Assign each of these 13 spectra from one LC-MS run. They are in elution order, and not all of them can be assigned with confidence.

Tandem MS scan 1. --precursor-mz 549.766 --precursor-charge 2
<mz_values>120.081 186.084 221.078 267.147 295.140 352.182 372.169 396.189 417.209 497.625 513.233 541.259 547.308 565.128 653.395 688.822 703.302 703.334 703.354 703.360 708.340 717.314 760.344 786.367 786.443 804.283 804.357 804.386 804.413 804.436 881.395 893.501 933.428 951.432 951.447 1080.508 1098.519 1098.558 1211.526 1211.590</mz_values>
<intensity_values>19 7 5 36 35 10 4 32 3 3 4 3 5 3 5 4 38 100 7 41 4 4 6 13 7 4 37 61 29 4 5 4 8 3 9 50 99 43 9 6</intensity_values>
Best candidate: FFTPSQSER
Match confidence: 0.95
Molecular formula: C49H71N13O16
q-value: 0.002
Peptide ends: one end was not made by the enzyme
Explained peaks: y6 (703.334); p (1098.519); y7 (804.386); a2 (267.147); b2 (295.140); b3 (396.189); immonium F (120.081); y7-H2O (786.367); y8 (951.447); y8-H2O (933.428); b6 (708.340); p-NH3++ (541.259)

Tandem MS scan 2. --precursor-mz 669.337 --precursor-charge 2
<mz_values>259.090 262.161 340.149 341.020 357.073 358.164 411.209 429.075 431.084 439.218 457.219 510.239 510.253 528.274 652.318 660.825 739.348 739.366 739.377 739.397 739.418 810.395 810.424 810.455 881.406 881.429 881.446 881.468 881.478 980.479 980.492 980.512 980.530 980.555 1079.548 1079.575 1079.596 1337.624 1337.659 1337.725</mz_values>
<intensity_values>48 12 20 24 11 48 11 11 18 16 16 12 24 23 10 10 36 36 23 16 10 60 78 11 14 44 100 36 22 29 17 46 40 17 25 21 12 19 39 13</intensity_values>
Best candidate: EEVVAASYQVSR
Match confidence: 0.90
Molecular formula: C57H92N16O21
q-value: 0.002
Peptide ends: one end was not made by the enzyme
Explained peaks: y8 (881.446); y7 (810.424); b3 (358.164); b2 (259.090); y9 (980.512); b5-H2O (510.253); b5 (528.274); y6 (739.377); y10 (1079.575); b3-H2O (340.149); b4-H2O (439.218); p-NH3++ (660.825)

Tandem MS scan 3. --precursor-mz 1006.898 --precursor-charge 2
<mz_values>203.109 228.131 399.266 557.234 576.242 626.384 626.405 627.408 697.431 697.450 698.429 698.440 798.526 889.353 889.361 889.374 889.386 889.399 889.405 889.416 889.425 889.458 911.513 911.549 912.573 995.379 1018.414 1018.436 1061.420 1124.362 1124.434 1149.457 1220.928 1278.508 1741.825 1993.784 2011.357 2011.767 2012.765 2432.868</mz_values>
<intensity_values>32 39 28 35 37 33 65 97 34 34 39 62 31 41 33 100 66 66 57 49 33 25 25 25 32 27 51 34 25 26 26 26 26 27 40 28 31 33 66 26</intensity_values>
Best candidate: NIMSEC(+57.02)EMEPGRC(+57.02)DTPS
Match confidence: 0.85
Not ruled out: another sequence or form (0.15)
Molecular formula: C77H125N23O32S4
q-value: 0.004
Peptide ends: one end was not made by the enzyme
Explained peaks: y8 (889.386); b2 (228.131); b5-H2O (557.234); y9 (1018.436); b8 (995.379); y11 (1278.508); y10 (1149.457)

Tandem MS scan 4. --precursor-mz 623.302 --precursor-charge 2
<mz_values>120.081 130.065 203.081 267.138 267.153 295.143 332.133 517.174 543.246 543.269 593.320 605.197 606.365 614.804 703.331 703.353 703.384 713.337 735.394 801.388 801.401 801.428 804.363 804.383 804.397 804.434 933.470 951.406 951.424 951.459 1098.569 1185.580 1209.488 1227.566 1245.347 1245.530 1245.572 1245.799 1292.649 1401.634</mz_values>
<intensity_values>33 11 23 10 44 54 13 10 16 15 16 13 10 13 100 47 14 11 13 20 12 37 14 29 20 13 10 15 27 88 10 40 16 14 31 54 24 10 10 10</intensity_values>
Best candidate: FFFTPSQSER
Match confidence: 0.50
Not ruled out: another sequence or form (0.50)
Explained peaks: y6 (703.331); y8 (951.459); b2 (295.143); a2 (267.153); immonium F (120.081); y7 (804.383); b4 (543.269)

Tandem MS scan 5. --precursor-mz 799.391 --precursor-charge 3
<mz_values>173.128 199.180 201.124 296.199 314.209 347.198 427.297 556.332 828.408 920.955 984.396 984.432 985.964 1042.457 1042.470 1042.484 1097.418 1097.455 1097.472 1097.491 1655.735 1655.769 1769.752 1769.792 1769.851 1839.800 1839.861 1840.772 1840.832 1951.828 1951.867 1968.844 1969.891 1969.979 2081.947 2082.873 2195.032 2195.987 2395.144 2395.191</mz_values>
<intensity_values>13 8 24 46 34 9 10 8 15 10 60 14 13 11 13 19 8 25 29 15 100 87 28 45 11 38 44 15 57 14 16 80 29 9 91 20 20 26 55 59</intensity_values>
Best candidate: LSILEANPNTFVLPHHC(+47.98)DAEK
Match confidence: 0.35
Not ruled out: another sequence or form (0.65)
Explained peaks: y14 (1655.735); y8 (984.396); y16 (1840.832); b3-H2O (296.199); y15 (1769.792); b3 (314.209); y9 (1097.472); y17 (1969.891); b2 (201.124); y17-H2O (1951.867); a2 (173.128); b4 (427.297); y3 (347.198); b5 (556.332)

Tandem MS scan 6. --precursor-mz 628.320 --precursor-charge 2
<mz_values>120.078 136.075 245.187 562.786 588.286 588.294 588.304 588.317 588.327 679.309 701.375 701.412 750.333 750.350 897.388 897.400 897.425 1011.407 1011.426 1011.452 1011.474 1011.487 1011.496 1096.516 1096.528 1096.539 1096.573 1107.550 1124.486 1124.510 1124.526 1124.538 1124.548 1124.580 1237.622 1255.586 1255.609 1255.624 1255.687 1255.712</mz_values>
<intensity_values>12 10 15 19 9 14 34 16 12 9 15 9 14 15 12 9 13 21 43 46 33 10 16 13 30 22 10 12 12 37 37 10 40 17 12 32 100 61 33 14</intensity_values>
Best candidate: GKGSEGYAFNLL
Match confidence: 0.85
Not ruled out: another sequence or form (0.15)
Molecular formula: C57H86N14O18
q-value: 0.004
Peptide ends: one end was not made by the enzyme
Explained peaks: b10 (1011.452); a11 (1096.539); y2 (245.187); b8 (750.350); immonium F (120.078); b11 (1124.538); immonium Y (136.075); b7 (679.309); b9 (897.400)

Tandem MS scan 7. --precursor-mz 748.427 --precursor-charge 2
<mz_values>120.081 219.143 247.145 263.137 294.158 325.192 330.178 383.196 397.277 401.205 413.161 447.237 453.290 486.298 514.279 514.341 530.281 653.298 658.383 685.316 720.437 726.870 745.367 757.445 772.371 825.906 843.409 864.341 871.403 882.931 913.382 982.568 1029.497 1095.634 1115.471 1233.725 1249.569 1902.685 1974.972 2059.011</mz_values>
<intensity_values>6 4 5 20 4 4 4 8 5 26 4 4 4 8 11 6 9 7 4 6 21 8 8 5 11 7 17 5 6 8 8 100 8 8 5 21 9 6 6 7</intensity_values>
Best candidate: ELSAIPQVKPVAPF
Match confidence: 0.70
Not ruled out: another sequence or form (0.30)
Explained peaks: y9 (982.568); b4 (401.205); b12 (1233.725); y2 (263.137); b5 (514.279); b4-H2O (383.196); y10 (1095.634); immonium F (120.081); y7 (757.445); y6 (658.383)

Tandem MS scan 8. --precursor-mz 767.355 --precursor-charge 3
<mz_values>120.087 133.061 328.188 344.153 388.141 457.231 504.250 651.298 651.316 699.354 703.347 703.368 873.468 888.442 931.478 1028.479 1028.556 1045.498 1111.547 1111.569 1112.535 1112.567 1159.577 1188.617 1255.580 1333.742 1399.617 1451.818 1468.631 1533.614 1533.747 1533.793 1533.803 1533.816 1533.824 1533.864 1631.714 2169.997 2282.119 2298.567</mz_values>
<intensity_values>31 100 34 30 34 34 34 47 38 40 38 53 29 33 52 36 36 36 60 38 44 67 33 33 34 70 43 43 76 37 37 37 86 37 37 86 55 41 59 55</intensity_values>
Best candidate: LVDEVFNNNPQESYFVSGQN
Match confidence: 0.90
Molecular formula: C101H146N26O36
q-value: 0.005
Peptide ends: one end was not made by the enzyme
Explained peaks: y1 (133.061); b6 (703.368); y6 (651.316); b9 (1045.498); b9-NH3 (1028.479); b4 (457.231); b3 (328.188)

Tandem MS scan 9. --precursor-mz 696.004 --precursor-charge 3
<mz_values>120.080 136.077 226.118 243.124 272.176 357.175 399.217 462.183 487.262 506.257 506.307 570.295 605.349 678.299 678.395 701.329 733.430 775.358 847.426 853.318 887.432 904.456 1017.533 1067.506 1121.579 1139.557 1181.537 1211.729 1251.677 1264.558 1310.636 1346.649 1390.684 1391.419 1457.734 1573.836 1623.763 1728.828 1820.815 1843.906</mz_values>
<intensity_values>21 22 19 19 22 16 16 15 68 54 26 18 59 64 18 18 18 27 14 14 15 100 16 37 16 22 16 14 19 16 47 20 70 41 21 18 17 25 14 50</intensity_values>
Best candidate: DQISLAFGDAYGNQVYAPR with an M+1 precursor
Match confidence: 0.65
Not ruled out: another sequence or form (0.35)
Explained peaks: y8 (904.456); y5 (605.349); y12 (1310.636); y9 (1067.506); y16 (1728.828); y2 (272.176); immonium Y (136.077); immonium F (120.080); y15-H2O (1623.763); b3 (357.175); b11 (1181.537); y8-NH3 (887.432); y7 (847.426)

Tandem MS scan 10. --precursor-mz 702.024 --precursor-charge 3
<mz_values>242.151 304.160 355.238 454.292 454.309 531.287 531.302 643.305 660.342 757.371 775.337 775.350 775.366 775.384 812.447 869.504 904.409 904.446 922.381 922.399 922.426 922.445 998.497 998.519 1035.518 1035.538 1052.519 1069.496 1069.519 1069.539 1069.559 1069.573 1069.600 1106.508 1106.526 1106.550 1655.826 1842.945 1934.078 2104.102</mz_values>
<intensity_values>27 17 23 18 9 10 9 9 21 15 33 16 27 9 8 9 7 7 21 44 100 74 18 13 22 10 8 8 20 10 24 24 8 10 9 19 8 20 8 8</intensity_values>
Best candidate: (+28.03)-IQIVSENGEAIFDEQVER
Match confidence: 0.40
Not ruled out: another sequence or form (0.60)
Explained peaks: y7 (922.426); y6 (775.366); b10 (1069.559); y8 (1035.518); y5 (660.342); y9 (1106.550); y2 (304.160); b9 (998.519); y4 (531.287); y5-NH3 (643.305); b10-NH3 (1052.519); b7 (812.447); y7-H2O (904.409)

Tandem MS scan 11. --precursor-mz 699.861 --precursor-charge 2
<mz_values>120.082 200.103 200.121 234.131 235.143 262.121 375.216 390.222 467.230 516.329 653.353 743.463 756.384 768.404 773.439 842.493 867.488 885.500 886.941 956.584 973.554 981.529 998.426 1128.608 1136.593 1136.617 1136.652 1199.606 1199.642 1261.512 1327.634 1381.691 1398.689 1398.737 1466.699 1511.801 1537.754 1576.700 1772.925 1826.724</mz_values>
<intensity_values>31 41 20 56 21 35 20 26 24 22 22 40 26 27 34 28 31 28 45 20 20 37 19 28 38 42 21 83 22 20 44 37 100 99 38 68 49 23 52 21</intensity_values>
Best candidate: AQAFNVDHDIIR
Match confidence: 0.30
Not ruled out: another sequence or form (0.70)
Explained peaks: y10 (1199.606); b2 (200.103); y8 (981.529); immonium F (120.082); y6 (768.404); b9 (998.426)

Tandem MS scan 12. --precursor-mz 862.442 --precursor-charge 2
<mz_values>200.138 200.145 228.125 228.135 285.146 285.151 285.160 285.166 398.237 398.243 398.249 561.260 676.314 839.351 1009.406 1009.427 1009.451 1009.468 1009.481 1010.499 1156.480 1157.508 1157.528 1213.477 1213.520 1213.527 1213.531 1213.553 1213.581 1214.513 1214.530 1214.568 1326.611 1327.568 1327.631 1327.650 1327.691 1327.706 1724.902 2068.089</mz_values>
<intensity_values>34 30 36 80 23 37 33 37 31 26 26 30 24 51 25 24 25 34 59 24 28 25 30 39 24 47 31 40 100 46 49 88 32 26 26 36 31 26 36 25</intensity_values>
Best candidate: NLGLLGFGLYN(+0.98)GQDNK
Match confidence: 0.85
Not ruled out: another sequence or form (0.15)
Molecular formula: C77H118N20O25
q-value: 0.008
Explained peaks: b2 (228.135); y7 (839.351); y11 (1213.553); a2 (200.138); b3 (285.160); y12 (1326.611); b4 (398.237); y5 (561.260); y9 (1009.451)

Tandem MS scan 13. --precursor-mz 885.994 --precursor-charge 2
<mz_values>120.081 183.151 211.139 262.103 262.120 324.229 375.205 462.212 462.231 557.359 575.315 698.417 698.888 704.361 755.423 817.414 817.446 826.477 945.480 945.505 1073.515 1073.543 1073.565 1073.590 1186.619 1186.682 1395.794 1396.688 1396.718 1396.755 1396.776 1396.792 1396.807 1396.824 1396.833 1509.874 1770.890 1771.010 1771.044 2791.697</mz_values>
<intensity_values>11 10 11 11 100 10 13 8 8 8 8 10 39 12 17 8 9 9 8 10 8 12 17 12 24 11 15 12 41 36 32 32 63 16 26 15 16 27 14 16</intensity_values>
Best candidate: FNLPILQQLELSAER
Match confidence: 0.75
Not ruled out: another sequence or form (0.25)
Explained peaks: b2 (262.120); y12++ (698.888); b12 (1396.776); y10 (1186.619); y13++ (755.423); y9 (1073.565); y13 (1509.874); b3 (375.205); y6 (704.361); immonium F (120.081); internal LPI (324.229); b6 (698.417); y8 (945.505); y7 (817.446); b7 (826.477); y5 (575.315); y4 (462.231)

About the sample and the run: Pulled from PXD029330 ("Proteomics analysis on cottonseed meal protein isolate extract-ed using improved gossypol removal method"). The sample material stems from Gossypium hirsutum. Alkaline protein extraction and acid precipitation, then 0.34 M phosphoric acid in 95% ethanol gossypol removal. Filter-based trypsin digestion. Nano-LC C18, 75 min gradient, TripleTOF 6600 data-dependent acquisition, top 30 precursors. Sample details: material: cottonseed meal protein isolate; treatment: gossypol removal (phosphoric acid in ethanol). Cleaved with trypsin. Instrument = TripleTOF 6600.